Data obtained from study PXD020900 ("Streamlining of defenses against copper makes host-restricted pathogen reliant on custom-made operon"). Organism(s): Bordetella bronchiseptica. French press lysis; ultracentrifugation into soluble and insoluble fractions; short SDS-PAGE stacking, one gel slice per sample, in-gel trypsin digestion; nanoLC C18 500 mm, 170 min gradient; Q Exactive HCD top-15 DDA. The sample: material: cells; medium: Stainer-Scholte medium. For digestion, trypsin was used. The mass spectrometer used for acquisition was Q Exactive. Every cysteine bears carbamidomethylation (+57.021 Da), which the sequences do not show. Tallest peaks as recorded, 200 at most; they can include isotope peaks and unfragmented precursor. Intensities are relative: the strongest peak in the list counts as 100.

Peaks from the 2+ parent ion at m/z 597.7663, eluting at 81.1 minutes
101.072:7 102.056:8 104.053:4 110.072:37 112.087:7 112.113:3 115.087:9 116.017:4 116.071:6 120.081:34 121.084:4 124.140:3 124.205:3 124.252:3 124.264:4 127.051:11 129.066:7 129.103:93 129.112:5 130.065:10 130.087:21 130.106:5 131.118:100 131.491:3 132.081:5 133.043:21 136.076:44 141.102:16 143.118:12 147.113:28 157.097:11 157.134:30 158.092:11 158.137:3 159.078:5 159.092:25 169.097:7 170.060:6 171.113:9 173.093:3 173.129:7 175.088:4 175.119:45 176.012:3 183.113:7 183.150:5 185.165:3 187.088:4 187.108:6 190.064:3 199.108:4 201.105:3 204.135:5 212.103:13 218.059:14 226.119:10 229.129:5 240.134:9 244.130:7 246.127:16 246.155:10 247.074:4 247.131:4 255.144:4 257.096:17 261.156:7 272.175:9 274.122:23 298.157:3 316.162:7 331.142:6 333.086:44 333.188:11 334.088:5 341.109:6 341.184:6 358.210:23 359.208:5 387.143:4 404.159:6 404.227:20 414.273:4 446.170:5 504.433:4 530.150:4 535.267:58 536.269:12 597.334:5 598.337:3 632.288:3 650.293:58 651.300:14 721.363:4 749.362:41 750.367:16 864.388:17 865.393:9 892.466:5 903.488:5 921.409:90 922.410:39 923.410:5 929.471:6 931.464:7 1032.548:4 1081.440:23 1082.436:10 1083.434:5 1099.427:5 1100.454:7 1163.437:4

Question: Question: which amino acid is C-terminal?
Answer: The residue is arginine (R).

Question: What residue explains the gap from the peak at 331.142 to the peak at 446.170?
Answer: The gap comes to 115.028. The residue that fits is aspartate (D), residue mass 115.027.

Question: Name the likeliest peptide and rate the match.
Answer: LCGDVDMASAR
Probability: 0.99
Other possibilities: nothing close

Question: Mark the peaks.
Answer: immonium M at 104.053, immonium R-NH3 at 112.087, immonium R at 129.112, immonium C(cam) at 133.043, y(1)-NH3 at 158.092, y(1) at 175.119, y(2)-NH3 at 229.129, a(2) at 246.127, y(2) at 246.155, a(2) 13C at 247.131, b(2) at 274.122, y(3)-NH3 at 316.162, b(3) at 331.142, internal CGD at 333.086, y(3) at 333.188, internal CGD 13C at 334.088, y(4) at 404.227, b(4) at 446.170, y(5) at 535.267, y(5) 13C at 536.269, y(6)-H2O at 632.288, y(6) at 650.293, y(6) 13C at 651.300, y(7) at 749.362, y(7) 13C at 750.367, y(8) at 864.388, y(8) 13C at 865.393, y(9) at 921.409, y(9) 13C at 922.410, y(9) 13C2 at 923.410, y(10) at 1081.440, y(10) 13C at 1082.436, y(10) 13C2 at 1083.434